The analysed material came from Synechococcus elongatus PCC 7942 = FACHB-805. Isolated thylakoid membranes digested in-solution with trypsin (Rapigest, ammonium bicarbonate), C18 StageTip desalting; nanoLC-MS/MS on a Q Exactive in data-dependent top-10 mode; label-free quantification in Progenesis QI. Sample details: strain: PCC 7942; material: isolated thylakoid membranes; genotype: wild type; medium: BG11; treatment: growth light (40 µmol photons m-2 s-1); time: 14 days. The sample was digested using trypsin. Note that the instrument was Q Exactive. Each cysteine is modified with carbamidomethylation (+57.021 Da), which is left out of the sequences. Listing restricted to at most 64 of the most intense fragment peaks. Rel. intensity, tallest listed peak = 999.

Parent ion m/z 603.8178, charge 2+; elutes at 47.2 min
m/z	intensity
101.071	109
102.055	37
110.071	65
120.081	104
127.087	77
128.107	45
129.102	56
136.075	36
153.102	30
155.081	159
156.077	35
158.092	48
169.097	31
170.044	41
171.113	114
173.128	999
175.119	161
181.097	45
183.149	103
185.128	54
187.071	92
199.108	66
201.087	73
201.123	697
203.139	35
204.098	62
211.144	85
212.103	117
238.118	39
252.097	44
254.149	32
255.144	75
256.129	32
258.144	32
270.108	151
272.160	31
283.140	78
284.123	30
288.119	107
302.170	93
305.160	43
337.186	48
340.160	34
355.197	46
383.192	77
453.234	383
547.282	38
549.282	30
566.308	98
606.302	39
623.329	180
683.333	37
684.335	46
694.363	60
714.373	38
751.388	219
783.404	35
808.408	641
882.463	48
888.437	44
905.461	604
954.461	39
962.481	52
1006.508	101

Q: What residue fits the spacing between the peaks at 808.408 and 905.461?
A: Gap of 97.053 observed, consistent with residue mass 97.053 for proline (P).

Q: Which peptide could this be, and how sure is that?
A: TVTPGGAGPFFR
ID confidence: very strong, 99%

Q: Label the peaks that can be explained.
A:
* 120.08 = immonium F
* 127.09 = PG-CO internal
* 155.08 = PG internal
* 158.09 = y1-NH3
* 171.11 = TP-CO internal
* 173.13 = a2
* 175.12 = y1
* 181.10 = TP-H2O internal
* 199.11 = TP internal
* 201.12 = b2
* 212.10 = PGG internal
* 238.12 = TPG-H2O internal
* 256.13 = TPG internal
* 283.14 = PGGA internal
* 302.17 = b3
* 305.16 = y2-NH3
* 340.16 = PGGAG internal
* 355.20 = VTPG internal
* 453.23 = y9++
* 549.28 = y4-NH3
* 566.31 = y4
* 606.30 = y5-NH3
* 623.33 = y5
* 694.36 = y6
* 751.39 = y7
* 808.41 = y8
* 888.44 = y9-NH3
* 905.46 = y9
* 1006.51 = y10

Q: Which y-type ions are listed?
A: y1, y4, y5, y6, y7, y8, y9 and y10.